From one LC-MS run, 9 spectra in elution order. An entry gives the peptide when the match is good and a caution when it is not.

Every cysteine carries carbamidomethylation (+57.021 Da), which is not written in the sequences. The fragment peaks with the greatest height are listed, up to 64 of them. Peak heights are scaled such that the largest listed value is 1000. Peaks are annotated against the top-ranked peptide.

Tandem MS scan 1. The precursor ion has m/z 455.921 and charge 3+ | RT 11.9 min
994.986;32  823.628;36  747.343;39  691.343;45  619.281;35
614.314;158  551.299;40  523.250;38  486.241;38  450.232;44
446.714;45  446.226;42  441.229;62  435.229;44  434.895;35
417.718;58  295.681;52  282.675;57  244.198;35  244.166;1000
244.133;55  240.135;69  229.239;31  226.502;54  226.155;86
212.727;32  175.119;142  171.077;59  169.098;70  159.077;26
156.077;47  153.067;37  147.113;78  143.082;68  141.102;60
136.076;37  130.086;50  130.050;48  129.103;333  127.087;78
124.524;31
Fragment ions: -
Proposed peptides: no reliable match

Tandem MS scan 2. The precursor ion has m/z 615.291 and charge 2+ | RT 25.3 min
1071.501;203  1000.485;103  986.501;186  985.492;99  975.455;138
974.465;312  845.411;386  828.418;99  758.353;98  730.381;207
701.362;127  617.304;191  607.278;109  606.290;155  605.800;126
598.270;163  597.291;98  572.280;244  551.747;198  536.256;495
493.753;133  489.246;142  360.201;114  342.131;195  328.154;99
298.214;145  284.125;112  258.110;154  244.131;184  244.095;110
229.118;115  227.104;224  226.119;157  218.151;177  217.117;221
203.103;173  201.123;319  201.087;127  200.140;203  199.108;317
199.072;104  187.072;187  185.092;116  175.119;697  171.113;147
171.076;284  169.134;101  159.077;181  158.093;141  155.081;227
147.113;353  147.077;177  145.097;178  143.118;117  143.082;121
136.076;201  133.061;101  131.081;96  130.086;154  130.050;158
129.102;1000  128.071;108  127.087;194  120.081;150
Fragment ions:
m/z 131.081: a(2)
m/z 158.093: y(1)-NH3
m/z 159.077: b(2)
m/z 175.119: y(1)
m/z 342.131: int(PED)
m/z 360.201: y(3)
m/z 489.246: y(4)
m/z 536.256: y(9)++
m/z 606.290: p-H2O++
m/z 617.304: y(5)
m/z 730.381: y(6)
m/z 845.411: y(7)
m/z 974.465: y(8)
m/z 1071.501: y(9)
Proposed peptides:
#1 GTPEDLQEANR [99%]
Theoretical neutral mass: 1228.5684 Da
Share of listed intensity explained: 28%
Order taken from the database: G1-T2, A9-N10

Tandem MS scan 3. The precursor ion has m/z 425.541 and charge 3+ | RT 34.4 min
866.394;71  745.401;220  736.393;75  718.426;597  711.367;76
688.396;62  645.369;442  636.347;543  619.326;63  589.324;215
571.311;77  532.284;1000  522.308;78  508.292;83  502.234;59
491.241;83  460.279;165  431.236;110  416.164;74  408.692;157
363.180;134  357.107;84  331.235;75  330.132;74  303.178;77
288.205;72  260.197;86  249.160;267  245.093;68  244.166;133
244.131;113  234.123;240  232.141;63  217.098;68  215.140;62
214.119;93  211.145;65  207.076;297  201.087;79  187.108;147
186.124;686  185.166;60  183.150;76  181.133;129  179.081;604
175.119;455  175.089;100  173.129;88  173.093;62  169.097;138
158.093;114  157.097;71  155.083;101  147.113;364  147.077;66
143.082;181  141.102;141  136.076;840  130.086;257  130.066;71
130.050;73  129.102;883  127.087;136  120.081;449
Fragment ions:
m/z 120.081: imm(F)
m/z 158.093: y(1)-NH3
m/z 173.129: a(2)
m/z 175.119: y(1)
m/z 232.141: y(2)
m/z 244.166: a(3)
m/z 363.180: y(3)
m/z 491.241: y(5)
m/z 502.234: y(9)++
m/z 866.394: y(8)
Proposed peptides:
#1 LSAHNFNGAMGR [80%]

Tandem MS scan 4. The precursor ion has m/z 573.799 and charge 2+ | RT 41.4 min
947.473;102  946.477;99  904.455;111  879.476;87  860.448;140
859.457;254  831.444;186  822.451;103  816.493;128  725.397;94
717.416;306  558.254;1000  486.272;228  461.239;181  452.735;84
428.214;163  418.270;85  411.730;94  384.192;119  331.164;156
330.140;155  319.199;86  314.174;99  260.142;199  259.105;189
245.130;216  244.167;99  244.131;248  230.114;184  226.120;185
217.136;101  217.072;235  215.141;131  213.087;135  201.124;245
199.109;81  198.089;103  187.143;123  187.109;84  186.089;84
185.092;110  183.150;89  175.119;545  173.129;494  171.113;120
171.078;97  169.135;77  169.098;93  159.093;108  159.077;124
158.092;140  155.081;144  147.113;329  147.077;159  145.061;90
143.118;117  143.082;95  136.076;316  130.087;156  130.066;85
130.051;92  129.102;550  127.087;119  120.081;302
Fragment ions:
m/z 129.102: y(1)-H2O
m/z 130.087: y(1)-NH3
m/z 147.113: y(1)
m/z 173.129: a(2)
m/z 201.124: b(2)
m/z 831.444: y(8)
m/z 946.477: y(9)
m/z 947.473: y(9) 13C
Proposed peptides:
#1 TVDPASGVCLK [50%]

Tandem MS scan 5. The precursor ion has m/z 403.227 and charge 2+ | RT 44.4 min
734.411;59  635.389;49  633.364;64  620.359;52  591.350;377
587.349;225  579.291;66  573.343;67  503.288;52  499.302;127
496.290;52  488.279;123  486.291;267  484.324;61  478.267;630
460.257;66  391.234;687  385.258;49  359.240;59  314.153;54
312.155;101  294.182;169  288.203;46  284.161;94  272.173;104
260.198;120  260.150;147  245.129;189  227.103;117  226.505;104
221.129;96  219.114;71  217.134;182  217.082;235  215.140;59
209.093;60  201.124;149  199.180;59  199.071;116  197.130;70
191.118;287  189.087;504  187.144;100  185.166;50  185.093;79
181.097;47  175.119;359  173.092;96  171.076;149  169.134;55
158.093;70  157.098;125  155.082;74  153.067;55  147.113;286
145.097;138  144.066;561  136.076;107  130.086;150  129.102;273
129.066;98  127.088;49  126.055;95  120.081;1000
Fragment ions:
m/z 120.081: imm(F)
m/z 129.102: y(1)-H2O
m/z 130.086: y(1)-NH3
m/z 145.097: a(2)
m/z 147.113: y(1)
m/z 155.082: b(2)-H2O
m/z 173.092: b(2)
m/z 260.198: y(2)
m/z 486.291: y(4)
m/z 633.364: y(5)
m/z 734.411: y(6)
Proposed peptides:
#1 ATFPEIK [55%]
#2 ATFPELK [25%]
I/L variants: identical fragment masses.

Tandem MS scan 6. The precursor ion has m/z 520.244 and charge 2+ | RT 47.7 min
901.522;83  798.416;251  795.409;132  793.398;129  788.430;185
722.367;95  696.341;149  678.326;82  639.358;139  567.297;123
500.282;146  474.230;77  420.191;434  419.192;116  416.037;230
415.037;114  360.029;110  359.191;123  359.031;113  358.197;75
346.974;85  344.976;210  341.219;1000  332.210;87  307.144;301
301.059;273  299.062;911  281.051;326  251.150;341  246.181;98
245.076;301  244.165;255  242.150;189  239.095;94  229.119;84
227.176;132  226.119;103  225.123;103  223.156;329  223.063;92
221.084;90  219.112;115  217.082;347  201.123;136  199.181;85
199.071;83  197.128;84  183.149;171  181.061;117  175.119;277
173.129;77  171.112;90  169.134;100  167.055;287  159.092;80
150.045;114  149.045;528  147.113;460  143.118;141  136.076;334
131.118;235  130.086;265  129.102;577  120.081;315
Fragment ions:
m/z 120.081: imm(F)
m/z 129.102: y(1)-H2O
m/z 130.086: y(1)-NH3
m/z 147.113: y(1)
m/z 217.082: a(2)
m/z 245.076: b(2)
m/z 307.144: y(2)
m/z 567.297: y(4)
m/z 678.326: y(5)-H2O
m/z 696.341: y(5)
m/z 795.409: y(6)
Proposed peptides:
#1 DEVEFICK [90%]
Theoretical neutral mass: 1038.4692 Da
Share of listed intensity explained: 23%
Order taken from the database: D1-E2, F5-I6
Probably co-isolated: HLVWDAAVK [z=2] - y(2) 246.181, b(2) 251.150, b(6) 722.367, y(7) 788.430, b(7) 793.398, y(8) 901.522

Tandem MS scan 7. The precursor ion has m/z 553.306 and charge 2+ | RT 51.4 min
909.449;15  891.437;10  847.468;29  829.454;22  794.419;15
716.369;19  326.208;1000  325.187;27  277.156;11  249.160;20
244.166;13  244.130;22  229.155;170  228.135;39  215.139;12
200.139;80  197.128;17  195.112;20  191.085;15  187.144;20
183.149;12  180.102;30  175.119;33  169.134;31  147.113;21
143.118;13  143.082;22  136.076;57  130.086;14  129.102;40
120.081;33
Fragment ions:
m/z 136.076: imm(Y)
m/z 175.119: y(1)
m/z 249.160: a(2)
m/z 277.156: b(2)
m/z 716.369: y(7)
m/z 829.454: y(8)
Proposed peptides:
#1 YLLGVAEGQR [55%]

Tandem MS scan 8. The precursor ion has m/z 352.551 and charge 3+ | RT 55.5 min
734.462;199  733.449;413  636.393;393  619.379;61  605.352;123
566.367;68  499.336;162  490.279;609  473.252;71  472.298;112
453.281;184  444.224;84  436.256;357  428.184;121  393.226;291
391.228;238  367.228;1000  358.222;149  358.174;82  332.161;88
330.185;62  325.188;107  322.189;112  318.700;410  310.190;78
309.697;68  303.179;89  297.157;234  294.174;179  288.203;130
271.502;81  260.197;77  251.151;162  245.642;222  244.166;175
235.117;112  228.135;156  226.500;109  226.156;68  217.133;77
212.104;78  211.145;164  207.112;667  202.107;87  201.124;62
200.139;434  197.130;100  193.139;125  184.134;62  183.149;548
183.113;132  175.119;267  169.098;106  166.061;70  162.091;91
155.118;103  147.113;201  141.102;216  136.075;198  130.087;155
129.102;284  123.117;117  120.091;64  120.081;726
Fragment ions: -
Proposed peptides: unidentified

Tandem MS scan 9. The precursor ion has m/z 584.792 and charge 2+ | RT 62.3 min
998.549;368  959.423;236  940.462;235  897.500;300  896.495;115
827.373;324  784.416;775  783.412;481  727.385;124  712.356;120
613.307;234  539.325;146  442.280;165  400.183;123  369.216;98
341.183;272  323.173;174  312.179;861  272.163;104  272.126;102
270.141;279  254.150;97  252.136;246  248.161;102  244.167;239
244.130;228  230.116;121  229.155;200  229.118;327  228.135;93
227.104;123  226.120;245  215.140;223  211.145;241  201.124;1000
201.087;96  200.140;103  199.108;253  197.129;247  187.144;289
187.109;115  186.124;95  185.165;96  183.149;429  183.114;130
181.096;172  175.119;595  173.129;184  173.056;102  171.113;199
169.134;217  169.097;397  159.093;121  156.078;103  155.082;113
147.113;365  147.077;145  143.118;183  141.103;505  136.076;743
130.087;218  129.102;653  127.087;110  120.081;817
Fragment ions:
m/z 129.102: y(1)-H2O
m/z 130.087: y(1)-NH3
m/z 136.076: imm(Y)
m/z 147.113: y(1)
m/z 201.124: a(2)
m/z 229.118: b(2)
m/z 248.161: y(2)
m/z 712.356: y(6)
m/z 827.373: y(7)
m/z 940.462: y(8)
Proposed peptides:
#1 DLLDEYTATK [80%]

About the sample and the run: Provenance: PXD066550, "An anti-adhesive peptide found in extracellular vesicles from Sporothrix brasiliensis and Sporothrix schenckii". Source organism: Sporothrix sp. Digest: trypsin. The mass spectrometer used was Orbitrap Exploris 480, with HCD as the fragmentation method.